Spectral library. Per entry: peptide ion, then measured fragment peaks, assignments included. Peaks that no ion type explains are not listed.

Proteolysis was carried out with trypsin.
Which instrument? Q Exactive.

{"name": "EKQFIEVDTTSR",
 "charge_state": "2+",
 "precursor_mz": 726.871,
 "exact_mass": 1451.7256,
 "moz": [120.08, 175.12, 240.13, 243.13, 258.15, 368.19, 386.20, 389.22, 464.25, 515.27, 533.27, 579.27, 589.29, 678.34, 789.37, 807.38, 920.47, 1067.54, 1177.58, 1178.56, 1195.60],
 "int": [4, 16, 26, 4, 10, 9, 20, 2, 27, 7, 4, 18, 6, 29, 3, 95, 71, 100, 4, 16, 38],
 "label": ["F immonium", "y1", "b2-H2O", "int. IE", "b2", "b3-H2O", "b3", "int. QFI", "y4", "b4-H2O", "b4", "y5", "y10-H2O++", "y6", "y7-H2O", "y7", "y8", "y9", "y10-H2O", "y10-NH3", "y10"]}
Chance of being right: 0.99

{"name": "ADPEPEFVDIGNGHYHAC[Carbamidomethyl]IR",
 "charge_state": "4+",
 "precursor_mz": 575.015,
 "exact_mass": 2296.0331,
 "moz": [159.08, 175.12, 187.07, 195.09, 199.11, 201.12, 227.10, 229.12, 271.18, 288.20, 362.17, 374.17, 448.23, 453.20, 507.24, 519.27, 564.26, 584.26, 588.27, 600.27, 656.33, 819.39, 829.90, 956.45, 1013.47, 1167.50, 1184.54, 1297.63, 1395.62, 1412.65],
 "int": [3, 21, 10, 5, 35, 14, 49, 3, 3, 7, 4, 26, 8, 11, 4, 31, 8, 7, 25, 22, 52, 59, 4, 19, 16, 3, 100, 45, 7, 63],
 "label": ["a2", "y1", "b2", "int. GH", "int. PE-CO", "int. DI-CO", "int. PE", "int. DI", "y2-NH3", "y2", "int. FVD", "int. PEF", "y3", "int. PEPE", "y8++", "y4", "y9++", "y10-NH3++", "int. PEFVD", "int. PEPEF", "y5", "y6", "y14++", "y7", "y8", "y10-NH3", "y10", "y11", "y12-NH3", "y12"]}
Chance of being right: 0.99

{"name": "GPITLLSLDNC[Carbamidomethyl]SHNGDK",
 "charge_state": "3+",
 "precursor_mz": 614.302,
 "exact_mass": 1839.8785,
 "moz": [129.10, 130.09, 147.11, 155.08, 173.13, 187.14, 197.13, 199.18, 201.12, 215.14, 227.18, 240.17, 268.17, 296.20, 310.21, 314.21, 319.16, 328.22, 341.22, 351.20, 362.11, 369.21, 433.20, 464.29, 570.26, 640.27, 657.30, 817.32, 914.34, 931.37, 1028.39, 1029.37, 1046.40, 1142.45, 1159.48, 1229.49, 1246.51, 1341.58, 1359.60, 1472.68],
 "int": [11, 9, 12, 66, 18, 34, 5, 12, 12, 35, 6, 11, 7, 5, 6, 4, 8, 6, 5, 12, 6, 6, 13, 4, 15, 4, 27, 16, 8, 50, 5, 21, 86, 6, 44, 14, 100, 4, 54, 4],
 "label": ["y1-H2O", "y1-NH3", "y1", "b2", "int. LS-CO", "int. IT-CO", "int. IT-H2O", "int. LL-CO", "int. LS", "int. IT", "int. LL", "a3", "b3", "int. LLS-H2O", "int. ITL-H2O", "int. LLS", "y3", "int. ITL", "a4", "b4-H2O", "int. NC[Carbamidomethyl]S", "b4", "y4", "b5-H2O", "y5", "y6-NH3", "y6", "y7", "y8-NH3", "y8", "y9-H2O", "y9-NH3", "y9", "y10-NH3", "y10", "y11-NH3", "y11", "y12-H2O", "y12", "y13"]}
Chance of being right: 0.99

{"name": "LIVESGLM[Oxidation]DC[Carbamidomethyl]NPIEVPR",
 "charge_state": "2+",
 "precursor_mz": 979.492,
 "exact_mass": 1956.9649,
 "moz": [175.12, 199.18, 213.16, 227.18, 229.12, 255.15, 272.17, 326.24, 371.24, 500.28, 710.42, 824.46, 984.50, 1099.52, 1182.56, 1246.56, 1295.64, 1352.66, 1359.63, 1416.66, 1439.70, 1503.69, 1568.74, 1569.73, 1632.74, 1668.81],
 "int": [24, 53, 8, 63, 13, 8, 96, 15, 62, 34, 100, 39, 62, 76, 72, 20, 24, 61, 15, 33, 94, 49, 23, 32, 8, 22],
 "label": ["y1", "a2", "int. IV", "b2", "int. VE", "y2-NH3", "y2", "b3", "y3", "y4", "y6", "y7", "y8", "y9", "y10-CH4SO", "y10", "y11-CH4SO", "y12-CH4SO", "y11", "y12", "y13-CH4SO", "y13", "y14-CH4SO", "b14-H2O", "y14", "b15-H2O"]}
Chance of being right: 0.99